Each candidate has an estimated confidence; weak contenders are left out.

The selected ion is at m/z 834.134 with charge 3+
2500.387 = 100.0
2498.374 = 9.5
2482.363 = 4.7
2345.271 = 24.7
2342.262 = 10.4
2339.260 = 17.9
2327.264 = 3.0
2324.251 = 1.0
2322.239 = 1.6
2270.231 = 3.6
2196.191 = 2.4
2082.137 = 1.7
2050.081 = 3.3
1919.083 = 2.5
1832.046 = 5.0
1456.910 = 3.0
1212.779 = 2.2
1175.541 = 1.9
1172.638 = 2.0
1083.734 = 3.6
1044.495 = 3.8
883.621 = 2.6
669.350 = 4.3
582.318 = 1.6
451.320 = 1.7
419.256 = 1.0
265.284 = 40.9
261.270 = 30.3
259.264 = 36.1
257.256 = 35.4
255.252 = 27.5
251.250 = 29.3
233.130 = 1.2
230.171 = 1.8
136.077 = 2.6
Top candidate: [+304.2071]-NYSPYDMLESIK[+304.2071]K[+304.2071] 0.90
Elemental formula: C95[13C]21H185N19[15N]6O32S
Calculated monoisotopic mass: 2499.3865 Da
Backbone bonds with an ion: 9 of 12
Organism: Cricetulus griseus
Measured neutral mass: 2499.380 Da
Annotated peaks: 136.077: imm Y; 419.256: b1; 451.320: y1; 582.318: b2; 669.350: b3; 883.621: y2; 1044.495: b6; 1083.734: y4; 1175.541: b7; 1212.779: y5; 1456.910: y7; 1832.046: y10; 1919.083: y11; 2050.081: b12; 2082.137: y12; 2500.387: prec

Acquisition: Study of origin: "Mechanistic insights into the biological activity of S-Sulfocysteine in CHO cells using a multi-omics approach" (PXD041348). Sample species: Cricetulus griseus. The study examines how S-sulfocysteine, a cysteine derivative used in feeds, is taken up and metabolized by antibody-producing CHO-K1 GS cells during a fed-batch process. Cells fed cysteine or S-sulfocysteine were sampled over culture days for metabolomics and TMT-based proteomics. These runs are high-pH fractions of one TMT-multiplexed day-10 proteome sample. Sample details: run type: fraction series; strain: CHO-K1 GS; material: cells; extract: tryptic peptides, high pH reversed-phase fraction; fraction: fraction 4. Proteins were proteolysed with trypsin. Analysis was carried out on timsTOF Pro.